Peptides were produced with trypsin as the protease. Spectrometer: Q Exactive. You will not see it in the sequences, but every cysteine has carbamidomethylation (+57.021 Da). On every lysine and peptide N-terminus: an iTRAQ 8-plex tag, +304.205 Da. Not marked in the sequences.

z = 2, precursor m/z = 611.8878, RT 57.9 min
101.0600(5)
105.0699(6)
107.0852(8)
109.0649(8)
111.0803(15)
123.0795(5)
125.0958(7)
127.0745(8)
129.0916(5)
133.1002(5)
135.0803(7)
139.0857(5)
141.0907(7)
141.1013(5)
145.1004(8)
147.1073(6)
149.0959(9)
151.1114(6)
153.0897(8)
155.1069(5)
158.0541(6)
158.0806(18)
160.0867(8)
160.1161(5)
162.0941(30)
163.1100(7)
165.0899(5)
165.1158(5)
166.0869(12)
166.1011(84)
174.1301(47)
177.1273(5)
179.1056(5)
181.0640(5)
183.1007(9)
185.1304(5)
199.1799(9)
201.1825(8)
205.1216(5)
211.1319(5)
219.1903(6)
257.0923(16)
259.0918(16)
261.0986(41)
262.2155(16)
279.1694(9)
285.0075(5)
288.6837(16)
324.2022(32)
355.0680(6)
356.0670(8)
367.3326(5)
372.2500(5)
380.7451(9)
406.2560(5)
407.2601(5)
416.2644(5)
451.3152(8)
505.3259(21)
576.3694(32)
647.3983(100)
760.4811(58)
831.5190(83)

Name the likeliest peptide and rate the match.
  TVAALALLF (prob. 99%)

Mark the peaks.
mz,ion
166.09,y1
279.17,y2
406.26,b1
505.33,b2
576.37,b3
647.40,b4
760.48,b5
831.52,b6

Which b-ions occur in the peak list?
b1, b2, b3, b4, b5 and b6.

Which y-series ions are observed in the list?
y1 and y2.

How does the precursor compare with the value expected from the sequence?
Using the theoretical m/z of 611.8893, one obtains an error of -2.4 ppm.